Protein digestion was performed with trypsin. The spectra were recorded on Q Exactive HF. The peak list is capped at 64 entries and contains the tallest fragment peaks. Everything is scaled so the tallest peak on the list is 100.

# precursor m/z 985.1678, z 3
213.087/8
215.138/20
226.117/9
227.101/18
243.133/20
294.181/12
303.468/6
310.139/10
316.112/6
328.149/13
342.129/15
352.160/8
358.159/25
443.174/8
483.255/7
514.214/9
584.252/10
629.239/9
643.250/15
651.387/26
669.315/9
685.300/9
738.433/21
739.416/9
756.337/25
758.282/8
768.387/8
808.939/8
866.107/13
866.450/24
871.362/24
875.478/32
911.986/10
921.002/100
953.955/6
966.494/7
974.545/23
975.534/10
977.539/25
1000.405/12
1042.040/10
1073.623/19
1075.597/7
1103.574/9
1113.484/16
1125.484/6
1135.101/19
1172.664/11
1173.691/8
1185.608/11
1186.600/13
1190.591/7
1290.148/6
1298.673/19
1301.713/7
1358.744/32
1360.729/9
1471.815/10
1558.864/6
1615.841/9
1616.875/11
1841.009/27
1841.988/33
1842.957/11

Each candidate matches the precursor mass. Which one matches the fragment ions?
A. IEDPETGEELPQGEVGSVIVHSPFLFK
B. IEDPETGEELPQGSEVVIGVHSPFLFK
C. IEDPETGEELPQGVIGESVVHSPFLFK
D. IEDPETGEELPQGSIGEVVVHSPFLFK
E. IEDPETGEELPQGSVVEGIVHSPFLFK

Best fit: D

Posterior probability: 0.99
Peak identities: y_2 (294.181); y_5 (651.387); y_6 (738.433); y_7 (875.478); y_8 (974.545); y_9 (1073.623); y_10 (1172.664); y_11 (1301.713); y_12 (1358.744); y_13 (1471.815); y_14 (1558.864); y_17 (1841.009); y_17++ (921.002); y_18++ (977.539); y_21++ (1135.101); y_22++ (1185.608); y_24++ (1298.673); y_24+++ (866.107); b_2 (243.133); b_3 (358.159); b_5 (584.252); b_6 (685.300); b_8 (871.362); b_9 (1000.405); b_10 (1113.484); y_17-H2O++ (911.986); y_24-NH3++ (1290.148); a_2 (215.138); internal DP (213.087); internal PQ (226.117); internal PE (227.101); internal PET-H2O (310.139); internal GEE (316.112); internal PET (328.149); internal EDP (342.129); internal DPET (443.174); internal PQGSI (483.255); internal PETGE (514.214); internal PETGEE (643.250)